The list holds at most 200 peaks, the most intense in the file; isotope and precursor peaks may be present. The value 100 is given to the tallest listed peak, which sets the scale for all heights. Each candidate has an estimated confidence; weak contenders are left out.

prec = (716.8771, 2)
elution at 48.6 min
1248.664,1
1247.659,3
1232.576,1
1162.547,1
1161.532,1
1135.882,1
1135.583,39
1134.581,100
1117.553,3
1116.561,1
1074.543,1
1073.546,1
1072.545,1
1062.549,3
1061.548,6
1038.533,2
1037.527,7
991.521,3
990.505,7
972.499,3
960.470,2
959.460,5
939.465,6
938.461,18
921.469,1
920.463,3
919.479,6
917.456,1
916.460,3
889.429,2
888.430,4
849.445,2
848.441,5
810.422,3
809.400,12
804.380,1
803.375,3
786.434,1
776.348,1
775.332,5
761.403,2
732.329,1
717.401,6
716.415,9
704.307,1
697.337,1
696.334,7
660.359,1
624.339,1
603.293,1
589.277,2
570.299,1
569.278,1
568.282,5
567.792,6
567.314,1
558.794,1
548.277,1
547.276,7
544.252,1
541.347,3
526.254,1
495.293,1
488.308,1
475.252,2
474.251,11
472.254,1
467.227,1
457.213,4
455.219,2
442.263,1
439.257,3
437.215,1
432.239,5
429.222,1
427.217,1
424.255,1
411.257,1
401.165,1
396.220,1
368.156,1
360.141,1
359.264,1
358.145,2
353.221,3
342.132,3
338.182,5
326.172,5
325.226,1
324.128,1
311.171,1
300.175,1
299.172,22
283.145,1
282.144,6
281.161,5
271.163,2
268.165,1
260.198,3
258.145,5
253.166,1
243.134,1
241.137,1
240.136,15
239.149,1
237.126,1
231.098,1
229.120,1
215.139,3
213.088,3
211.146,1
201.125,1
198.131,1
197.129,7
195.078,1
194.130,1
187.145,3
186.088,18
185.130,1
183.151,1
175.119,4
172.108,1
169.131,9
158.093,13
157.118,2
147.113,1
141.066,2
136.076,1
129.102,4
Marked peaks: y1 (175.119) | y2 (338.182) | y3 (467.227) | y5 (696.334) | y7 (938.461) | y8 (1037.527) | y9 (1134.581) | y9(2+) (567.792) | y10 (1247.659) | b2 (186.088) | b3 (299.172) | b5 (495.293) | b6 (624.339) | y9-H2O (1116.561) | y9-NH3 (1117.553) | y9-H2O(2+) (558.794) | b3-H2O (281.161) | b3-NH3 (282.144) | a2 (158.093) | internal LP-CO (183.151) | internal AL (185.130) | internal PV (197.129) | internal VE-CO (201.125) | internal LP (211.146) | internal TE-H2O (213.088) | internal EI-CO (215.139) | internal VE (229.120) | internal TE (231.098) | internal EI (243.134) | internal PVE (326.172) | internal LPVE (439.257) | internal PVEIQ (567.314) | imm(Y) (136.076) | internal PV 13C (198.131) | b3-NH3 13C (283.145) | b3 13C (300.175) | y5 13C (697.337) | y7 13C (939.465) | y8 13C (1038.533) | y9 13C (1135.583) | y10 13C (1248.664)
Best candidate: NALPVEIQTEYR
Probability: 99%
Mods: none; Molecular formula: C63H101N17O21; Theoretical neutral mass: 1431.7358 Da; Precursor error: +2.7 ppm; Share of listed intensity explained: 58%; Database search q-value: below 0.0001; Neutral mass: 1431.740 Da

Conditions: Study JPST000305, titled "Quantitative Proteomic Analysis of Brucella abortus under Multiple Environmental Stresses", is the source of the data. This one is from Brucella abortus. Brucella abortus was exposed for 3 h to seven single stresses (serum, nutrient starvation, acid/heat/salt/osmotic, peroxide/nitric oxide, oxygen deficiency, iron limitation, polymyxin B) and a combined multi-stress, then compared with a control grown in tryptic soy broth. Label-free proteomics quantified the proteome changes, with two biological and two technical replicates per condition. Sample conditions: strain: 104-M; material: cells. Protease: trypsin. Instrument for these spectra: Q Exactive.